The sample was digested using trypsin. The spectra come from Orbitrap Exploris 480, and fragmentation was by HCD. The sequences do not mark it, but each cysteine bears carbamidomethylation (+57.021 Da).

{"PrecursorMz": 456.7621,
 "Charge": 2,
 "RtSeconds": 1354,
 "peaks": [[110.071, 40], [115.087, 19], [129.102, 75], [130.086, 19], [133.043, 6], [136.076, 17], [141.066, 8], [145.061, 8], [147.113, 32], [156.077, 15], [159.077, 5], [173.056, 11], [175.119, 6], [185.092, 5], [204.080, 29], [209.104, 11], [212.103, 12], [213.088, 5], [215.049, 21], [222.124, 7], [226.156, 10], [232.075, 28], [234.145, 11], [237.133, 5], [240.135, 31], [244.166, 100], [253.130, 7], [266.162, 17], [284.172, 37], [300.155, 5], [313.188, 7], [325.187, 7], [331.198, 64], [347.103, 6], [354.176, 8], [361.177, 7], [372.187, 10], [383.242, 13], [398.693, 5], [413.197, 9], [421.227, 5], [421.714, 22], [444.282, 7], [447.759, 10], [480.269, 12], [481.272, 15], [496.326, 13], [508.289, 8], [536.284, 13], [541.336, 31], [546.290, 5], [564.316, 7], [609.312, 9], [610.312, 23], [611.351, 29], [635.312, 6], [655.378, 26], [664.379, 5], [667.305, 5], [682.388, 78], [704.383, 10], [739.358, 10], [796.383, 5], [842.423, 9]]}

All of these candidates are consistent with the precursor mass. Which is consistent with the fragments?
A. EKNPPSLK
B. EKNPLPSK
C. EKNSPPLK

EKNPLPSK, option B. Ion types: b and y; matched: 5 for A, 7 for B and 4 for C.

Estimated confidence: 99%
Annotated peaks: 129.102 -> y_1-H2O, 130.086 -> y_1-NH3, 147.113 -> y_1, 234.145 -> y_2, 240.135 -> b_2-H2O, 313.188 -> y_3-H2O, 325.187 -> internal NPL, 331.198 -> y_3, 354.176 -> b_3-H2O, 372.187 -> b_3, 444.282 -> y_4, 447.759 -> p-H2O²⁺, 541.336 -> y_5, 564.316 -> b_5-H2O, 655.378 -> y_6